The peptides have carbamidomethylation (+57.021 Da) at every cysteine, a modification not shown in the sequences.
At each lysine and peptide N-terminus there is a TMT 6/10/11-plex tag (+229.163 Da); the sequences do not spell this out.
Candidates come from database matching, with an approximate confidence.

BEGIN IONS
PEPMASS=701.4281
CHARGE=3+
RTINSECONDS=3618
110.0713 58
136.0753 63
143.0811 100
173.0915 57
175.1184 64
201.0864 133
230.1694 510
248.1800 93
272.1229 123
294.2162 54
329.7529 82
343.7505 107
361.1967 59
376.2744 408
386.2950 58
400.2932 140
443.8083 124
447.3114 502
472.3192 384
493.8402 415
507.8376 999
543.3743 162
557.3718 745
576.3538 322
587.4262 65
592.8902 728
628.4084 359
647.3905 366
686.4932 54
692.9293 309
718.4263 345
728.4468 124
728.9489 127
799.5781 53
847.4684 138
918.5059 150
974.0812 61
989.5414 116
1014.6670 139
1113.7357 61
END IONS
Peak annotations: 376.27 -> y1 +K | 447.31 -> y2 +A | 576.35 -> y3 +E | 647.39 -> y4 +A | 718.43 -> y5 +A | 847.47 -> y6 +E | 918.51 -> y7 +A | 989.54 -> y8 +A | 587.43 -> b1 +K | 294.22 -> b1(2+) | 686.49 -> b2 +V | 343.75 -> b2(2+) | 799.58 -> b3 +L | 400.29 -> b3(2+) | 443.81 -> b4(2+) +S | 472.32 -> b5(2+) +G | 1014.67 -> b6 +A | 507.84 -> b6(2+) | 1113.74 -> b7 +V | 557.37 -> b7(2+) | 592.89 -> b8(2+) +A | 628.41 -> b9(2+) +A | 692.93 -> b10(2+) +E | 728.45 -> b11(2+) +A | 143.08 -> internal AA | 173.09 -> internal AE-CO | 201.09 -> internal AE | 272.12 -> internal AAE | 230.17 -> intact tag | 728.95 -> b11(2+) iso1
Proposed peptide: KVLSGAVAAEAAEAK (confidence 0.99)
Modified residues: only the fixed ones; Formula: C85[13C]12H167N20[15N]3O27; Mass error: -4.3 ppm; Intensity explained: 88%; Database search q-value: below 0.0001; Protein match: Spliceosome associated factor 3, U4/U6 recycling protein (Sart3, Q9JLI8); Observed mass: 2101.262 Da; Residues the ladder does not order: none

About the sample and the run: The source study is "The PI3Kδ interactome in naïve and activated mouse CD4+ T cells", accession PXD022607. organism=Mus musculus. Sample conditions: material: CD4+ T cell blasts; extract: streptavidin affinity purification; mixed: p110δ-AviTag vs control pull-down, unstimulated vs TCR-stimulated. The proteins were cleaved with trypsin. Setup: Q Exactive Plus, HCD.